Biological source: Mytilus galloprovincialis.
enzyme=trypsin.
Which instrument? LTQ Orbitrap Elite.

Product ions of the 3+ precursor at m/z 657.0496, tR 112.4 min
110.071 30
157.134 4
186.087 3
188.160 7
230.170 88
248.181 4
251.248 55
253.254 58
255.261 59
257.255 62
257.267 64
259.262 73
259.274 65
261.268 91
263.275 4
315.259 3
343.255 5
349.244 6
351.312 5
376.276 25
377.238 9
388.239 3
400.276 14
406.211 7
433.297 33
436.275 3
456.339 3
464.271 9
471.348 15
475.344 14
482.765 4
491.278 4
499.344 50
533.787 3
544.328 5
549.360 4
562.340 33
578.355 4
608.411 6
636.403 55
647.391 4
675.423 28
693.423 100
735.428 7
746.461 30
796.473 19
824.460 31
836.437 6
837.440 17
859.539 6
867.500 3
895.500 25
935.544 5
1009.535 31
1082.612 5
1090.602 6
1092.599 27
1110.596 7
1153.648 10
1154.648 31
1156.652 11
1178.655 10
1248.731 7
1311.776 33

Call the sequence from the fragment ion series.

Taking the precursor at m/z 657.0496 with its charge of 3+, we get a neutral mass of 1968.127 Da.

y series, C-terminal end first, starting from the mass of water plus a proton (19.018):
y1 376.276: +357.258 = K(+229.16)
y2 433.297: +57.021 = G
y3 562.340: +129.043 = E
y4 675.423: +113.083 = L/I
y5 746.461: +71.038 = A
y6 859.539: +113.078 = L/I
From the last y ion to the whole peptide (MH+): 1109.60 = an open gap

Beginning at a proton (1.007), read the b ions from the N-terminus:
b1 343.255: +342.248 = L/I with the terminal +229.16
b2 400.276: +57.021 = G
b3 499.344: +99.068 = V
b4 636.403: +137.059 = H
b5 693.423: +57.020 = G
b6 824.460: +131.037 = M
b7 895.500: +71.040 = A
b8 1009.535: +114.035 = N
b9 1110.596: +101.061 = T

Spectrum assigned to (tmt)-LGVHGMANTLAIEGK(tmt) (calc. 1968.123 Da). Caveat: nothing in these steps tells L from I.

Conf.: confident
Peak assignments:
693.423	b5
230.170	cleaved tag
636.403	b4
499.344	b3
562.340	y3
433.297	y2
824.460	b6
1009.535	b8
746.461	y5
110.071	Imm-H
675.423	y4
895.500	b7
376.276	y1
796.473	a6
471.348	a3
400.276	b2
1110.596	b9
608.411	a4
859.539	y6
343.255	b1
544.328	y3-H2O
315.259	a1